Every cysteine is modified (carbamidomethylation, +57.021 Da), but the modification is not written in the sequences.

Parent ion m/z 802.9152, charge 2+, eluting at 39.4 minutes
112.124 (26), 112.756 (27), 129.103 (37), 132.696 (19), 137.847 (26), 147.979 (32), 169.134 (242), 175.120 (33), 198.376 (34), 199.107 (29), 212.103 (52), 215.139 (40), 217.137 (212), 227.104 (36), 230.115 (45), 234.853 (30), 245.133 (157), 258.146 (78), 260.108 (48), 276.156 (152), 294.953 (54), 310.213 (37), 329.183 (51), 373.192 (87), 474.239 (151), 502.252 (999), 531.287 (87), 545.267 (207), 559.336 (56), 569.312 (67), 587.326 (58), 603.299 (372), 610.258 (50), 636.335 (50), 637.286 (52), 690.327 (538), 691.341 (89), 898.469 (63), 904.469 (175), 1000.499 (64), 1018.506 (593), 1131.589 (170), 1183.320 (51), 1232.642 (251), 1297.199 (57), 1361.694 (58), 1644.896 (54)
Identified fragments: y1-H2O+ at 129.103; int(TP) at 199.107; int(QT-H2O) at 212.103; int(TL) at 215.139; a2+ at 217.137; int(PE) at 227.104; int(QT) at 230.115; b2+ at 245.133; y2-H2O+ at 258.146; int(MQ) at 260.108; y2+ at 276.156; int(TLN) at 329.183; b3+ at 373.192; b4+ at 474.239; y4+ at 502.252; b5-H2O+ at 569.312; b5+ at 587.326; y5+ at 603.299; y6+ at 690.327; b8-NH3+ at 898.469; y8+ at 904.469; y9-H2O+ at 1000.499; y9+ at 1018.506; y10+ at 1131.589; y11+ at 1232.642
Best candidate: LMQTLNTLSTPEEK (almost certain)
Calculated mass: 1603.8127 Da | Precursor mass error: +1.9 ppm | Bonds covered: 9 of 13 | Protein: Alpha-taxilin (TXLNA, P40222) | Protein's organism: Homo sapiens | Observed mass: 1603.816 Da

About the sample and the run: Source species: Homo sapiens. Spectra were acquired by HCD fragmentation.